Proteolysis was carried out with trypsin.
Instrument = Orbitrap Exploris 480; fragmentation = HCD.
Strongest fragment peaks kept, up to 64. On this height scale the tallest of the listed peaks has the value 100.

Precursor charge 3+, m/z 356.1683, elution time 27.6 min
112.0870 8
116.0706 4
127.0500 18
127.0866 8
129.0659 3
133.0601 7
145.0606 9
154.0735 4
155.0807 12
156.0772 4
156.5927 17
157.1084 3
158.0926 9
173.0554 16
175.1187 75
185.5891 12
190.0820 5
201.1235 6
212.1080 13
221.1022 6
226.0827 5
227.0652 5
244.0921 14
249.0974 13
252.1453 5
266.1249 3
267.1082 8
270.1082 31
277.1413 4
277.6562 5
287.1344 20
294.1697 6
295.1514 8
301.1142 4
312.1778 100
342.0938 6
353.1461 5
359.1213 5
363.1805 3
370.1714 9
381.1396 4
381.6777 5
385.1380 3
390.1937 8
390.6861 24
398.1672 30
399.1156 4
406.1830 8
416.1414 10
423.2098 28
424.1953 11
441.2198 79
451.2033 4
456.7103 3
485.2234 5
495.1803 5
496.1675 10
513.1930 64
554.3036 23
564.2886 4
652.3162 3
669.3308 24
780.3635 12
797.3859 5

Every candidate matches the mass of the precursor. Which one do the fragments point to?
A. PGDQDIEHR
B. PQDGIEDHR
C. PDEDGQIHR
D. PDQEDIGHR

The answer is A, PGDQDIEHR.

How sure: near certain
Labelled peaks:
312.18	y2
441.22	y3
175.12	y1
513.19	b5
270.11	b3
398.17	b4
423.21	y3-H2O
390.69	y6-NH3++
669.33	y5
554.30	y4
156.59	y2++
173.06	int(GD)
244.09	int(DQ)
249.10	int(EH-H2O)
212.11	y3-H2O++
780.36	y6-NH3
155.08	b2
424.20	y3-NH3
496.17	b5-NH3
416.14	int(GDQD)
145.06	int(GD-CO)
158.09	y1-NH3
370.17	a4
295.15	y2-NH3
127.09	a2
390.19	y6-H2O++
267.11	int(EH)
112.09	R-NH3 immonium
294.17	y2-H2O
359.12	int(DQD)
797.39	y6
495.18	b5-H2O
277.66	y4++
485.22	y8++
381.14	b4-NH3
301.11	int(GDQ)
157.11	y1-H2O
456.71	y7++